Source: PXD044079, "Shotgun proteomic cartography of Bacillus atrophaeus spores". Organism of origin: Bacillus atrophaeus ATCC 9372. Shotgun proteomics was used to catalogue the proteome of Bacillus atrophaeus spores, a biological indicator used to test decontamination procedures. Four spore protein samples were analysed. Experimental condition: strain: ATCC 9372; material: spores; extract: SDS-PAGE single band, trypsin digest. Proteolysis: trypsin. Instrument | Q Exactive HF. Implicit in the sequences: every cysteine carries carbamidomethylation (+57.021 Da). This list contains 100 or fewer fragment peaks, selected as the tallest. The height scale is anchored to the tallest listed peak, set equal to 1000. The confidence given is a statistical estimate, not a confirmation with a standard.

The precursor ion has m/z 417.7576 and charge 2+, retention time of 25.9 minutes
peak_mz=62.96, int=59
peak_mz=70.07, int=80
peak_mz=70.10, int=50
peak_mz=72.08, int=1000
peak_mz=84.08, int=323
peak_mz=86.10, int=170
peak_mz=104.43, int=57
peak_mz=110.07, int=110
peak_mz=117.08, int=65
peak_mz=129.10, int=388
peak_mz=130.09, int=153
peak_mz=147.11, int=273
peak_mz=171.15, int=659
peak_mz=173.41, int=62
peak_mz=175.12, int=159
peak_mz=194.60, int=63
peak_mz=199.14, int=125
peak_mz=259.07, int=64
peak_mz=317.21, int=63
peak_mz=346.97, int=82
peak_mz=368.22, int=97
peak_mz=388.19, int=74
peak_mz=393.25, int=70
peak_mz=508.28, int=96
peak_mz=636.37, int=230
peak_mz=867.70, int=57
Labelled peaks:
147.11 y1 +K
393.25 y3 +FV
508.28 y4 +D
636.37 y5 +K
199.14 b2 +VV
129.10 y1-H2O
130.09 y1-NH3
171.15 a2
72.08 imm. V
84.08 imm. K-NH3
Match: VVKDFVK
Conf.: confident, 99%
Modifications: none | Elemental formula: C40H67N9O10 | Calculated mass: 833.5011 Da | Intensity explained: 72% | Backbone bonds with an ion: 4 of 6 | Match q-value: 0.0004 | Protein match: Signal recognition particle protein (ffh, A0ABN3Z955) | Location: 48-54 | Neutral mass: 833.501 Da | Order not fixed by the main ion series: F5-V6